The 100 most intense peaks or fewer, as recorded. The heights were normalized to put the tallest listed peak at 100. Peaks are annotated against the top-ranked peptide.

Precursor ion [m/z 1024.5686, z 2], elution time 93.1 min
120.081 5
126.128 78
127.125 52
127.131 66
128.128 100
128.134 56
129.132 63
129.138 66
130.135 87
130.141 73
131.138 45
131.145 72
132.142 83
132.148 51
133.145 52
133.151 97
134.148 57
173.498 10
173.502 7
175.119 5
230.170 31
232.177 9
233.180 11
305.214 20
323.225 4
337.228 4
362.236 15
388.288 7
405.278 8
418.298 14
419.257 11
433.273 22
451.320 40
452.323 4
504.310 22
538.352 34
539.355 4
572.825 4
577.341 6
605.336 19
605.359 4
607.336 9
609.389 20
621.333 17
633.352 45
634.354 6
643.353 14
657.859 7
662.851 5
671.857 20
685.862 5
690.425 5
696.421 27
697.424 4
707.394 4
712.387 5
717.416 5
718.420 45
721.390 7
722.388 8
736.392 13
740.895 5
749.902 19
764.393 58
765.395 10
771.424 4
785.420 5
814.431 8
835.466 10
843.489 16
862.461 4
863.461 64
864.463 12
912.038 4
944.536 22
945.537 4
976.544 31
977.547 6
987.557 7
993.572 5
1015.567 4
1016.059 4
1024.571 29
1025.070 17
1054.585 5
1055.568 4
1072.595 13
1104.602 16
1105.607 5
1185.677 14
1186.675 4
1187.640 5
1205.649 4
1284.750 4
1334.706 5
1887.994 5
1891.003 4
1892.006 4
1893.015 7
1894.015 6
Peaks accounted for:
128.128  reporter
133.151  reporter
130.135  reporter
132.142  reporter
126.128  reporter
130.141  reporter
131.145  reporter
129.138  reporter
127.131  reporter
863.461  b6
129.132  reporter
764.393  b5
134.148  reporter
128.134  reporter
127.125  reporter
133.145  reporter
132.148  reporter
131.138  reporter
633.352  b4
451.320  y1
538.352  y2
976.544  b7
1024.571  p^2
696.421  y4
504.310  b3
433.273  b2
944.536  y6
609.389  y3
305.214  whole tag
1025.070  p^2 M+1
1104.602  b8
843.489  y5
362.236  b1
1185.677  y8
1072.595  y7
864.463  b6 M+1
765.395  b5 M+1
835.466  a6
405.278  a2
977.547  b7 M+1
634.354  b4 M+1
120.081  immonium F
1105.607  b8 M+1
1334.706  b10-H2O
1054.585  y7-H2O
1187.640  b9-H2O
1015.567  p-H2O^2
945.537  y6 M+1
1205.649  b9
605.359  a4
1186.675  y8 M+1
539.355  y2 M+1
1284.750  y9
697.424  y4 M+1
1055.568  y7-NH3
452.323  y1 M+1
Candidates: {"[TMTpro]-GAAEMVLQTFSASK[TMTpro]": "99%"}
Modifications: a TMTpro tag on the N-terminus and a TMTpro tag on K14 | Chemical formula: C78[13C]14H152N18[15N]4O27S | Monoisotopic mass: 2047.1269 Da | Cleavages seen: 13 of 13 | From protein: Ryanodine receptor 2 (Ryr2, B0LPN4) | Residues: 3723-3736 | Species: Rattus norvegicus | Stretches of unproven order: none

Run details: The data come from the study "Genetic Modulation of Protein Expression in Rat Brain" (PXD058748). Source organism: Rattus norvegicus. Recorded for this sample: material: whole brain. The protease used was trypsin. Measured on Orbitrap Fusion (HCD).